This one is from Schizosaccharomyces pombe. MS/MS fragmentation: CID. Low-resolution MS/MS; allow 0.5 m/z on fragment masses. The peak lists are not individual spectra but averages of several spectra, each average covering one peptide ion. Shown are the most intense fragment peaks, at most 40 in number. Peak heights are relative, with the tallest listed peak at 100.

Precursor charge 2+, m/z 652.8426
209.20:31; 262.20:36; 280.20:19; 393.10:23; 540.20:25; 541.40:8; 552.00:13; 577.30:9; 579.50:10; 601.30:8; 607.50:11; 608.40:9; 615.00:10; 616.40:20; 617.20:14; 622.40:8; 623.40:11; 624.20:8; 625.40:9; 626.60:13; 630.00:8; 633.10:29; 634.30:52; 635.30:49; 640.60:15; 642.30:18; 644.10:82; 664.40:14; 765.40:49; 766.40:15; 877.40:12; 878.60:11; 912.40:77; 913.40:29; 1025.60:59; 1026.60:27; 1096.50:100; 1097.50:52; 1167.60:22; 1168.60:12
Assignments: {"y10+": 1096.50, "precursor-H2O++": 644.10, "y8+": 912.40, "y9+": 1025.60, "y10+ 13C": 1097.50, "y7+": 765.40, "b3-H2O+": 262.20, "b2+": 209.20, "y8+ 13C": 913.40, "y9+ 13C": 1026.60, "b5+": 540.20, "b4+": 393.10, "y11+": 1167.60, "b3+": 280.20, "y7+ 13C": 766.40, "y6+": 664.40, "y11+ 13C": 1168.60, "b6-H2O+": 623.40, "y5+": 577.30}
Suggested sequence: HAALFTSTVMAR
Posterior probability: 99%
Modifications: none
Formula: C57H93N17O16S
Theoretical neutral mass: 1303.6707 Da
Protein: Thiamine thiazole synthase (thi2, P40998)